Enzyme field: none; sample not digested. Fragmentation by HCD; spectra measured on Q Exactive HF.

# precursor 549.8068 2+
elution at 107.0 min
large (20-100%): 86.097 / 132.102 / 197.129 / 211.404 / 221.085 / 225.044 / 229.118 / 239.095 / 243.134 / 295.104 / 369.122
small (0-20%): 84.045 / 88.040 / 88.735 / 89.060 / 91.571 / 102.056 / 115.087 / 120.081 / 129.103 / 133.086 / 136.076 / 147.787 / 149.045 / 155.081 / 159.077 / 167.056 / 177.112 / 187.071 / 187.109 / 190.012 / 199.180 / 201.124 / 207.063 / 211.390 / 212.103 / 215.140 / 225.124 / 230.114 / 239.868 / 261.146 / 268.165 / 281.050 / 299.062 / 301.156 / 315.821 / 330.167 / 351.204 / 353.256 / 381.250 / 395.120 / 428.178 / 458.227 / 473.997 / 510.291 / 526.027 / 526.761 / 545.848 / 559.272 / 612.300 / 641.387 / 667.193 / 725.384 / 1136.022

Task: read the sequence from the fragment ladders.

Precursor record: m/z 549.8068 | charge 2+ | neutral mass 1097.599 Da.

Starting from water plus a proton (19.018), the y series reads from the C-terminus:
y1 132.102: +113.084 = L/I
y2 261.146: +129.044 = E
y(n) 641.387: +380.241 = a gap, not read here
From the end of the y ladder to the whole peptide (MH+): 457.22 = a gap, not read here

b series, N-terminal end first, starting from the mass of a proton (1.007):
b2 229.118: +228.111 = a gap that could be D + L/I, or E + V, or M + P
b3 330.167: +101.049 = T
b4 458.227: +128.060 = Q
b6 612.300: +154.073 = a gap that could be G + P
b7 725.384: +113.084 = L/I
Mass difference, last b ion to MH+ minus H2O: 355.21 = a gap, not read here

b 725.384 plus y 261.146 differs from the neutral mass plus two protons by 113.08 = L/I

So far the sequence reads [228.111]TQ[154.073]LLEL, with masses in place of the unread parts. Any L could be I.

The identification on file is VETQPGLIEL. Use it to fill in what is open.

VE accounts for the 228.111 gap (calc. 228.111).
PG accounts for the 154.073 gap (calc. 154.074).
The whole peptide comes to 1097.597 Da, against 1097.599 measured.

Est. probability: 99%
Peaks accounted for:
84.045: immonium E-H2O
86.097: immonium L/I
102.056: immonium E
132.102: y1
201.124: a2
229.118: b2
243.134: y2-H2O
261.146: y2
268.165: internal PGL
330.167: b3
381.250: internal PGLI
458.227: b4
510.291: internal PGLIE
612.300: b6
641.387: y6
725.384: b7